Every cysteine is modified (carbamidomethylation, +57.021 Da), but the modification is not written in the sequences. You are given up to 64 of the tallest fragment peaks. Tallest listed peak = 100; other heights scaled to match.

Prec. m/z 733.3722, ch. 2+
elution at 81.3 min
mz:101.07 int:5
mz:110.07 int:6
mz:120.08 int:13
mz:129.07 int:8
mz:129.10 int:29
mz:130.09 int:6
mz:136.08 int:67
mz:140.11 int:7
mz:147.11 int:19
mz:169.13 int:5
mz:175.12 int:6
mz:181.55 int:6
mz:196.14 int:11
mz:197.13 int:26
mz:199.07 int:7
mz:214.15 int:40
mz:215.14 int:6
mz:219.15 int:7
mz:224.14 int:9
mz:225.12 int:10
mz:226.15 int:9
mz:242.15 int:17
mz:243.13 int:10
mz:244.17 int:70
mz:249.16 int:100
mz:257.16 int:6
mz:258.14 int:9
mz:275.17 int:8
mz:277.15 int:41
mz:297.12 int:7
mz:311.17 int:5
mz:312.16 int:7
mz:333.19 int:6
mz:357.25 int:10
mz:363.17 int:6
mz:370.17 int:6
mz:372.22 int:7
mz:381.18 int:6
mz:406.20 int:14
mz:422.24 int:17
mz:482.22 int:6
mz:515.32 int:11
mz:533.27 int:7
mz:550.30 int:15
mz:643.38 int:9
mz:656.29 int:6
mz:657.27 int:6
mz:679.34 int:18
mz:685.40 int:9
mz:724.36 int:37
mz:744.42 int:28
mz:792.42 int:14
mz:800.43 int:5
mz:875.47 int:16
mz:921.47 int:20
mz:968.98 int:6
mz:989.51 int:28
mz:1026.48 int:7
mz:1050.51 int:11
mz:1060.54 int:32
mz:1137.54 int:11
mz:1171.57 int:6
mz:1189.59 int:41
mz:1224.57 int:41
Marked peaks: 147.11 is y1, 244.17 is y2, 357.25 is y3, 515.32 is y5, 643.38 is y6, 744.42 is y7, 875.47 is y8, 989.51 is y9, 1060.54 is y10, 1189.59 is y11, 277.15 is b2, 406.20 is b3, 129.10 is y1-H2O, 130.09 is y1-NH3, 226.15 is y2-H2O, 1171.57 is y11-H2O, 249.16 is a2, 215.14 is internal LE-CO, 225.12 is internal LE-H2O, 243.13 is internal LE, 101.07 is immonium Q, 136.08 is immonium Y
Hits:
1) YLEANMTQSALPK (almost certain)
PTMs: none
Elemental formula: C64H104N16O21S
Calculated monoisotopic mass: 1464.7283 Da
Matched intensity: 54%
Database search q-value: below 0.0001
Protein match: Obg-like ATPase 1 (OLA1, Q9NTK5)
Protein positions: 282-294
Species: Homo sapiens
Residues whose order the peaks leave open: Y1-L2, S9-A10
Apparently also in the isolation window: QLSSEELEQFQK, charge 2, m/z 733.36; its peaks: 242.15 is b2, 275.17 is y2, 422.24 is y3, 550.30 is y4, 679.34 is y5, 792.42 is y6, 921.47 is y7, 1050.51 is y8, 1137.54 is y9, 1224.57 is y10

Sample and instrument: Species in the dataset: Escherichia coli and Homo sapiens. Recorded for this sample: strain: A549; material: cells; treatment: no fixation; dose: 1 mM labeling reagent; time: 30 min labeling; medium: Ham's F-12K with 10% FBS. Digestion was done with trypsin. These are HCD spectra acquired on Orbitrap Eclipse.